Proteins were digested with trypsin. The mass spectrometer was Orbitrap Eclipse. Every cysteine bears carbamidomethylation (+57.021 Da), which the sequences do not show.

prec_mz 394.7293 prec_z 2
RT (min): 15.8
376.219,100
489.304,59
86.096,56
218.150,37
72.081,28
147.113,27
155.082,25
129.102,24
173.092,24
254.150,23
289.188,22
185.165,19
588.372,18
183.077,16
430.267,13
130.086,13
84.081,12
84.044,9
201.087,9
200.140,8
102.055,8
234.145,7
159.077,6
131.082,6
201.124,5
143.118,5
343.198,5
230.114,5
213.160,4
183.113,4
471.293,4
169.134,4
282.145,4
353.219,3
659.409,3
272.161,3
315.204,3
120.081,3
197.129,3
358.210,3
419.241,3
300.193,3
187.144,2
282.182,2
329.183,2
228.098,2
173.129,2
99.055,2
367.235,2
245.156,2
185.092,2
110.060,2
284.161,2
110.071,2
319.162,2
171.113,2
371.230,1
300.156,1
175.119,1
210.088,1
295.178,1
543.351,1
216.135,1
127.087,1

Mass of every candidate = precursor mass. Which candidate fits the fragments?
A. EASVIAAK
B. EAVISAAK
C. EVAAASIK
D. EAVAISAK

It's B: EAVISAAK.

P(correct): 99%
Fragment matches: y1 at 147.113, y2 at 218.150, y3 at 289.188, y4 at 376.219, y5 at 489.304, y5^2 at 245.156, y6 at 588.372, y7 at 659.409, b2 at 201.087, b3 at 300.156, y1-18 at 129.102, y1-17 at 130.086, y2-18 at 200.140, y2-17 at 201.124, y4-18 at 358.210, y5-18 at 471.293, b2-18 at 183.077, b3-18 at 282.145, a1 at 102.055, a2 at 173.092, a3 at 272.161, int. SA-28 at 131.082, int. AV-28 at 143.118, int. SA at 159.077, int. AV at 171.113, int. VI-28 at 185.165, int. VI at 213.160, int. SAA at 230.114, int. VIS-18 at 282.182, int. VIS at 300.193, int. ISAA at 343.198, int. AVIS at 371.230, imm. V at 72.081, imm. E-18 at 84.044, imm. K-17 at 84.081, imm. L/I at 86.096